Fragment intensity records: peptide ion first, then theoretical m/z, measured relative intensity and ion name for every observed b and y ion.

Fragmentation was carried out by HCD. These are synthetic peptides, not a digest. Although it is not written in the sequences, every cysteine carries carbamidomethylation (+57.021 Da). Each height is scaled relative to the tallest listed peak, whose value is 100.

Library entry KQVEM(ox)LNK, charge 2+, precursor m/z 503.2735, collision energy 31
147.113   50 y1
257.161   23 b2
261.156   43 y2
430.221   23 b7++
650.318   33 y5
745.391   27 b6
749.386   100 y6
859.434   27 b7
877.445   73 y7

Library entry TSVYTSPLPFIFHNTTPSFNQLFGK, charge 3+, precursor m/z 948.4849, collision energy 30
147.113   2 y1
189.087   36 b2
204.134   20 y2
288.155   38 b3
351.203   43 y3
451.219   12 b4
464.287   19 y4
519.274   5 y9++
552.266   6 b5
592.345   7 y5
706.388   15 y6
745.873   9 y13++
819.407   7 y14++
853.457   7 y7
875.949   5 y15++
940.489   9 y8
949.483   6 y16++
998.010   100 y17++
1037.542   69 y9
1054.552   9 y18++
1103.078   81 y19++
1138.589   23 y10
1146.594   47 y20++
1197.118   47 y21++
1239.637   13 y11
1278.650   27 y22++
1328.184   5 y23++
1353.680   22 y12
1490.768   19 b13
1637.807   14 y14
1750.891   2 y15
1995.012   2 y17

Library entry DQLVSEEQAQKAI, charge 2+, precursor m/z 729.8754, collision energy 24
132.102   2 y1
203.139   11 y2
244.093   90 b2
331.234   27 y3
357.177   100 b3
456.245   52 b4
459.293   9 y4
530.330   10 y5
543.277   7 b5
608.333   5 y11++
628.810   21 b11++
658.388   7 y6
664.328   27 b12++
672.320   5 b6
787.431   10 y7
801.362   18 b7
916.473   12 y8
929.421   7 b8
1000.458   13 b9
1003.505   90 y9
1102.574   38 y10
1128.517   17 b10
1215.658   17 y11
1256.612   2 b11
1327.649   2 b12

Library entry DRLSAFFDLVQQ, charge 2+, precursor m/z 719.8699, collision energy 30
147.076   81 y1
275.135   44 y2
419.216   4 b7++
472.251   6 b4
476.730   11 b8++
533.272   9 b9++
543.289   14 b5
690.357   18 b6
837.425   15 b7
952.452   100 b8
1065.536   77 b9
1164.605   93 b10
1292.663   34 b11

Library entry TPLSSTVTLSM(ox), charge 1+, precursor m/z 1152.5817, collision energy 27
166.053   5 y1
199.108   5 b2
253.085   29 y2
312.192   11 b3
366.169   12 y3
399.224   29 b4
467.217   30 y4
486.256   23 b5
566.285   14 y5
587.304   38 b6
667.333   11 y6
686.372   100 b7
754.365   9 y7
787.420   83 b8
841.397   9 y8
900.504   55 b9
987.536   29 b10
1051.534   6 y10

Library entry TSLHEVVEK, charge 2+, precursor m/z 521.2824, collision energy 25
147.113   81 y1
189.087   35 b2
276.155   52 y2
370.701   51 y6++
375.224   21 y3
427.243   100 y7++
439.230   34 b4
470.759   54 y8++
474.292   11 y4
568.273   30 b5
603.335   46 y5
667.341   53 b6
740.394   88 y6
766.409   68 b7
853.478   34 y7
895.452   70 b8

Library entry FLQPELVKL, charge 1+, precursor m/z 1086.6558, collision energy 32
260.197   20 y2
261.160   22 b2
359.265   9 y3
389.218   51 b3
472.349   9 y4
615.314   18 b5
698.445   100 y6
728.398   36 b6
826.503   7 y7
827.466   34 b7

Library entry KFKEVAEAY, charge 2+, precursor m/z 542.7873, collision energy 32
182.081   100 y1
253.118   58 y2
276.171   8 b2
352.211   4 b6++
382.161   2 y3
404.266   5 b3
405.206   4 y7++
416.732   8 b7++
452.250   14 b8++
533.308   6 b4
632.377   13 b5
703.414   23 b6
809.404   5 y7
832.456   40 b7
903.493   28 b8
956.472   7 y8

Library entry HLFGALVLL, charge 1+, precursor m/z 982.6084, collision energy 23
251.150   7 b2
398.219   8 b3
455.240   3 b4
526.277   14 b5
639.361   35 b6
732.465   12 y7
738.430   100 b7
851.514   85 b8

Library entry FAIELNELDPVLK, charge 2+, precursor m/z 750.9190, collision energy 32
147.113   8 y1
219.113   59 b2
260.197   16 y2
332.197   19 b3
359.265   2 y3
456.318   100 y4
461.239   20 b4
571.345   15 y5
574.324   2 b5
684.429   15 y6
813.472   12 y7
817.409   2 b7
927.515   32 y8
1040.599   28 y9
1169.641   24 y10
1282.725   7 y11
1353.762   2 y12

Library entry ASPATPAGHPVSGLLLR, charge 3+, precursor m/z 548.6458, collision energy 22
159.076   33 b2
427.777   17 y8++
428.214   8 b5
608.862   100 y12++
659.385   50 y13++
694.904   25 y14++
743.430   83 y15++

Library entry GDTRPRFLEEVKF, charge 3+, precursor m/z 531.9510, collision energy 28
166.086   56 y1
294.181   16 y2
393.250   8 y3
536.780   8 b9++
601.302   92 b10++
650.836   100 b11++
651.335   56 y5
714.883   76 b12++